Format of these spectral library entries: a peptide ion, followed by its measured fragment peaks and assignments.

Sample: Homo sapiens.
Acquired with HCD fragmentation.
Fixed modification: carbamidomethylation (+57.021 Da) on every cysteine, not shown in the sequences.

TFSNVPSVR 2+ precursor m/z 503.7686
70.066 46 imm(P)
72.081 41 imm(V)
74.060 12 a1
84.045 11
84.081 24
86.060 9
86.097 81
87.056 5 imm(N)
101.071 13
102.055 8
110.071 14
112.087 3 imm(R-NH3)
115.087 3
116.071 3
120.081 40 imm(F)
127.086 5
129.065 3
129.102 30
130.086 8
136.075 19
143.081 4
143.117 7
147.112 10
155.081 5
158.092 11 y1-NH3
159.112 14 SV-CO internal
171.076 7
171.112 3
173.128 3
175.118 30 y1
176.106 5
177.101 6
178.052 16
185.165 3
187.107 6 SV internal
197.128 3 VP internal
201.123 5
202.081 9 SN internal
207.111 4 FS-CO internal
215.138 3
219.148 11
221.127 100 a2
231.133 5
235.107 3 FS internal
240.133 3
247.143 5
249.122 20 b2
258.144 11
272.171 3
432.186 3 b4-H2O
441.245 10 y4-NH3
458.270 58 y4
501.314 14
557.340 10 y5
570.295 3
618.317 4
638.841 3
648.383 5
671.380 15 y6
683.342 4
714.353 3
723.322 6
741.398 4
758.412 69 y7
Confidence: 99%